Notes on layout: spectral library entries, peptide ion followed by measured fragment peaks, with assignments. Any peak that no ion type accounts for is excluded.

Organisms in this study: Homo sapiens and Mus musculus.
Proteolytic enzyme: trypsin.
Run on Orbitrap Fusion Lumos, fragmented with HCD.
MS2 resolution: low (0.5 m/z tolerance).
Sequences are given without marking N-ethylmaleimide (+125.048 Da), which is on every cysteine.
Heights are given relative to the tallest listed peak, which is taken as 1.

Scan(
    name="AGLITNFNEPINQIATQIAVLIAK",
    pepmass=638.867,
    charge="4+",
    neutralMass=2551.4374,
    msms=[(218.07, 0.40, "y2"), (242.09, 0.84, "b3"), (331.21, 0.34, "y3"), (355.19, 1.00, "b4"), (543.28, 0.49, "y5"), (614.40, 0.63, "y6"), (727.47, 0.78, "y7"), (728.32, 0.41, "y7 isotope"), (796.98, 0.60, "y15++"), (855.48, 0.32, "y8"), (956.71, 0.62, "y9"), (1027.55, 0.53, "y10")]
)
ID confidence: secure